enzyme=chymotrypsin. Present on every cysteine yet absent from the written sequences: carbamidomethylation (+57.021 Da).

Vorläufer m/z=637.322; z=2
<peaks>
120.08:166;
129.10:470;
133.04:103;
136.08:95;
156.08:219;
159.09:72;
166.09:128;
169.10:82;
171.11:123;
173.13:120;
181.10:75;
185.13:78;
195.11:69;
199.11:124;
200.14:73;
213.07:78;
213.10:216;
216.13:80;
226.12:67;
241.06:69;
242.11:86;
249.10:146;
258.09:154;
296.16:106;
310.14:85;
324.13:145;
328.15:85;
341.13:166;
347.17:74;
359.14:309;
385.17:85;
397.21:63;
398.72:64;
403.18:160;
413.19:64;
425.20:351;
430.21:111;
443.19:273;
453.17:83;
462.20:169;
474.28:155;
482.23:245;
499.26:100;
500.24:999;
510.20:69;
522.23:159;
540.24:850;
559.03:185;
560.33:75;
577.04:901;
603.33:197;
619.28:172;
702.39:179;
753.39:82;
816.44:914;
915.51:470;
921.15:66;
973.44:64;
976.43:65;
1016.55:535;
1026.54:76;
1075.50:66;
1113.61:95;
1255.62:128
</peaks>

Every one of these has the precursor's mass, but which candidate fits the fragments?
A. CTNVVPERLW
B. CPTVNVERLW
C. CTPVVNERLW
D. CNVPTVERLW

Option B: CPTVNVERLW. The b and y ions that match come to 3 for A, 9 for B, 6 for C and 4 for D.

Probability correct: 0.99
Fragment matches: 133.04: a1; 159.09: immonium W; 258.09: b2; 341.13: b3-H2O; 359.14: b3; 474.28: y3; 499.26: NVER internal; 603.33: y4; 702.39: y5; 816.44: y6; 915.51: y7; 1016.55: y8; 1113.61: y9